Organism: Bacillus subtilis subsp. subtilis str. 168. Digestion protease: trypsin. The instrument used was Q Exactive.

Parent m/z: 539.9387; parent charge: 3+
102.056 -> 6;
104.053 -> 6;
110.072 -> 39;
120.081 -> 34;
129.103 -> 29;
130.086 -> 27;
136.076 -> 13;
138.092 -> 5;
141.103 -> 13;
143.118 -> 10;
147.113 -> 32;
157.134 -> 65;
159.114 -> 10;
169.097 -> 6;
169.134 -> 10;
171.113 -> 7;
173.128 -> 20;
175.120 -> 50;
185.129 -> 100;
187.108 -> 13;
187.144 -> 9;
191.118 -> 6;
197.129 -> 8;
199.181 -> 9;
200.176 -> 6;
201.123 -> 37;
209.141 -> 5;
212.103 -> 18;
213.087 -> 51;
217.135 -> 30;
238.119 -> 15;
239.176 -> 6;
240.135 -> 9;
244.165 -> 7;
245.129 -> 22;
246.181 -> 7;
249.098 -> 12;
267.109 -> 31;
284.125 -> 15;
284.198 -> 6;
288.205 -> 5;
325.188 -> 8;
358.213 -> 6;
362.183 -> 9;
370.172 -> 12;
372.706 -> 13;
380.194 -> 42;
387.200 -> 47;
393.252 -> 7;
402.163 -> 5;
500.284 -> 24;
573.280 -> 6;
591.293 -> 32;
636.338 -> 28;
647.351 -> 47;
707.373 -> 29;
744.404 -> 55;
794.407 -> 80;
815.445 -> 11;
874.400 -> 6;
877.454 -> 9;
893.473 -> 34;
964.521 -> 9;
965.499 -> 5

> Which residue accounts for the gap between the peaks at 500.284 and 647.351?
The match is phenylalanine (F): gap 147.067, residue mass 147.068.

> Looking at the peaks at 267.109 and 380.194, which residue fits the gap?
Observed 113.085, residue mass 113.084, matched to leucine or isoleucine (L/I).

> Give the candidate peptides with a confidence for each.
EHLPNPDAPFLPDR
Confidence: very strong, 99%
Other possibilities: none close

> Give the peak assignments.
[(175.120, "y1"), (387.200, "y3"), (500.284, "y4"), (647.351, "y5"), (744.404, "y6"), (372.706, "y6++"), (815.445, "y7"), (267.109, "b2"), (380.194, "b3"), (591.293, "b5"), (874.400, "b8"), (370.172, "y3-NH3"), (249.098, "b2-H2O"), (362.183, "b3-H2O"), (573.280, "b5-H2O"), (102.056, "a1"), (284.125, "PDA internal"), (325.188, "LPN internal"), (358.213, "PFL internal"), (110.072, "imm H"), (120.081, "imm F")]

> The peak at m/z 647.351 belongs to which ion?
The signal at m/z 647.351 is annotated y5: the last 5 residues (FLPDR), charge 1+.

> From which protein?
6-phospho-beta-glucosidase GmuD (gmuD, O05508), residues 310 to 323.

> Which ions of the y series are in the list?
y1, y3, y4, y5, y6 and y7.